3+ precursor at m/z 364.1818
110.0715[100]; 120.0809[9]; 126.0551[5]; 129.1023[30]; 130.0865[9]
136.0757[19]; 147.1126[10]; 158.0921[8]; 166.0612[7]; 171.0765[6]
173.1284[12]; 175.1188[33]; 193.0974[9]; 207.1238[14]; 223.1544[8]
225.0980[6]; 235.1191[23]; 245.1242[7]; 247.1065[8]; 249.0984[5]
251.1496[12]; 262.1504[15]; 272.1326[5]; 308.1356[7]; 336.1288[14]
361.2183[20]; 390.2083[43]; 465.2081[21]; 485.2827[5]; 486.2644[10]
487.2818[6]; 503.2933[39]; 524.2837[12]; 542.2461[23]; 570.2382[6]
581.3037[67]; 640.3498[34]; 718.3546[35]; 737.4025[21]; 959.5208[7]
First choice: KDEHGYVSR
Certainty: 0.99
Calculated mass: 1089.5203 Da
Share of listed intensity explained: 39%
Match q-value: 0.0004
Organism: Apis mellifera
Order taken from the database: K1-H4
Labelled peaks: imm(H) = 110.0715; imm(Y) = 136.0757; y1-NH3 = 158.0921; y1 = 175.1188; y2-NH3 = 245.1242; b4-NH3²⁺ = 247.1065; y2 = 262.1504; y3 = 361.2183; y4 = 524.2837; y5 = 581.3037
Probable co-eluting peptide: ESHPHLTNR, 3+, precursor 364.18. Ions: y3 = 390.2083; y4 = 503.2933; y5 = 640.3498; y6 = 737.4025

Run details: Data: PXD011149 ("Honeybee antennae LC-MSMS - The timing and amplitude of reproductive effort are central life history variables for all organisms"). Species of origin: Apis mellifera. The study asks why honey bees selected for royal jelly production raise far more queens, focusing on sensory differences in nurse bees. Antennal proteomes of nurse bees from unselected Italian bees and royal jelly bees (3 colonies each) were compared by label-free quantification. Protein cleavage by trypsin. The instrument was Q Exactive.